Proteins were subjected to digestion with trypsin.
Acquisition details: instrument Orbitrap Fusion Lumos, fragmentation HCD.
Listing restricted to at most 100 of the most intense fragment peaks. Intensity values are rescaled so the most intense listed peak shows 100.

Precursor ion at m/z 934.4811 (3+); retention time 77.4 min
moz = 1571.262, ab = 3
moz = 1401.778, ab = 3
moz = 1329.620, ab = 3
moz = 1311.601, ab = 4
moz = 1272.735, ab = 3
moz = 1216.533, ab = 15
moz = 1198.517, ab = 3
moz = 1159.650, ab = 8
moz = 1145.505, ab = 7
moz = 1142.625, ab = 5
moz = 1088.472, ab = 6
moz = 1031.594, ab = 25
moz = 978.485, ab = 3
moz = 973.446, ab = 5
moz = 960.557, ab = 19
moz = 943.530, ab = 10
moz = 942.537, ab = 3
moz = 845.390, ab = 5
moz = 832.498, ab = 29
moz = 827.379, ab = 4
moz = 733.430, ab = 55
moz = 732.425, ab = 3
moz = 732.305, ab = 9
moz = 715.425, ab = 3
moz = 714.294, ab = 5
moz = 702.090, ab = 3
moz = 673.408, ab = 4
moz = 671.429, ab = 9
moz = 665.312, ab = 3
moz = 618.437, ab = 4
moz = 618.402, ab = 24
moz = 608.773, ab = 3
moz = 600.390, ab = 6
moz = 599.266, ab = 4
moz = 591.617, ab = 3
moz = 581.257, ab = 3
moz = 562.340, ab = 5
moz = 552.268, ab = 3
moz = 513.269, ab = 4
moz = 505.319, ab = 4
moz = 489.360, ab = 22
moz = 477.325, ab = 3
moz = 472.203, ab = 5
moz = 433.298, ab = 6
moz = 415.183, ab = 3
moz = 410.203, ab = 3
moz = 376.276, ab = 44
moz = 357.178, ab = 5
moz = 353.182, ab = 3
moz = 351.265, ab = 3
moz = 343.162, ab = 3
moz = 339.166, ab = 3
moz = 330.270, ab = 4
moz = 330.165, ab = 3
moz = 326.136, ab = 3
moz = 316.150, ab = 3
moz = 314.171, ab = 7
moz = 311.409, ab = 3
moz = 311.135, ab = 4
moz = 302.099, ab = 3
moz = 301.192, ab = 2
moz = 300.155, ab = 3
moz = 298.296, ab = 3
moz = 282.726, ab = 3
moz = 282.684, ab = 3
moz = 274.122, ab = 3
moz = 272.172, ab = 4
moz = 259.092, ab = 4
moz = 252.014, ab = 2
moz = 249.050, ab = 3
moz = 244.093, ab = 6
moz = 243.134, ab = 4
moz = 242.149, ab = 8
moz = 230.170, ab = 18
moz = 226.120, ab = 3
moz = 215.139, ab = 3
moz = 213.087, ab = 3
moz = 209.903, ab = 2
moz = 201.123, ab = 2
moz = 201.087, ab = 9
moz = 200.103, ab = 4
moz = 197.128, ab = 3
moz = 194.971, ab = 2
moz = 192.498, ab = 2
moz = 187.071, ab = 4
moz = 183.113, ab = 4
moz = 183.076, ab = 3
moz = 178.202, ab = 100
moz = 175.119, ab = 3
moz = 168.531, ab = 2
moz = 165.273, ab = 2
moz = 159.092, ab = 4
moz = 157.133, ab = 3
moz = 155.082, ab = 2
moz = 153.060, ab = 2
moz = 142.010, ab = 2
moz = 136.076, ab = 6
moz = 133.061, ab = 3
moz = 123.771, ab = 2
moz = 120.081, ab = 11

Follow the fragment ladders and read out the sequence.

The precursor appears at m/z 934.4811 with charge 3+; its neutral mass is 2800.421 Da.

y ladder (C-terminus first), start = water + proton (19.018):
y1 376.276: +357.258 = K(+229.16)
y2 489.360: +113.084 = L/I
y3 618.402: +129.042 = E
y4 733.430: +115.028 = D
y5 832.498: +99.068 = V
y6 960.557: +128.059 = Q
y7 1031.594: +71.037 = A
y8 1159.650: +128.056 = Q
y9 1272.735: +113.085 = L/I
y10 1401.778: +129.043 = E
Final y -> MH+: 1399.65 = a gap of unknown composition

The b ions, taken from the N-terminus, build up from a proton (1.007):
b 415.183: +414.176 = a gap of unknown composition
b 732.305: +317.122 = a gap that fits M + W (order open)
b 845.390: +113.085 = L/I
b 973.446: +128.056 = Q
b 1088.472: +115.026 = D
b 1216.533: +128.061 = Q
b 1329.620: +113.087 = L/I

The complement of y 1401.778 lies 71.04 from b 1329.620: A

These steps get as far as [414.176][317.122]LQDQLAELQAQVDELK[TMT6plex], leaving the gaps open. Leu and Ile weigh the same, so both are written L.

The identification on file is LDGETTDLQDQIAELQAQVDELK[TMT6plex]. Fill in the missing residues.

The gap of 414.176 is LDGE, calculated 414.175.
The gap of 317.122 is TTD, calculated 317.122.
The peptide's calculated mass is 2800.418 Da.

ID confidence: confident
Labelled peaks:
- y4, 733.430
- y1, 376.276
- y5, 832.498
- y7, 1031.594
- y3, 618.402
- y2, 489.360
- y6, 960.557
- tag ion, 230.170
- b11, 1216.533
- y6-NH3, 943.530
- internal-AE, 201.087
- b7, 732.305
- y8, 1159.650
- internal-LQ, 242.149
- internal-IAE, 314.171
- internal-QD, 244.093
- b10, 1088.472
- y3-H2O, 600.390
- internal-DLQ, 357.178
- internal-DLQD, 472.203
- b9, 973.446
- y8-NH3, 1142.625
- b8, 845.390
- b7-H2O, 714.294
- internal-GE, 187.071
- internal-QA, 200.103
- b6-H2O, 599.266
- b8-H2O, 827.379
- b12-H2O, 1311.601
- internal-EL, 243.134
- y6-H2O, 942.537
- b11-H2O, 1198.517
- y10, 1401.778
- internal-DGE, 302.099
- internal-AE-H2O, 183.076
- internal-EL-CO, 215.139
- internal-QVD, 343.162
- y4-H2O, 715.425
- y9, 1272.735
- b12, 1329.620
- b4, 415.183
- internal-TDL, 330.165
- a2, 201.123
- y3-NH3++, 301.192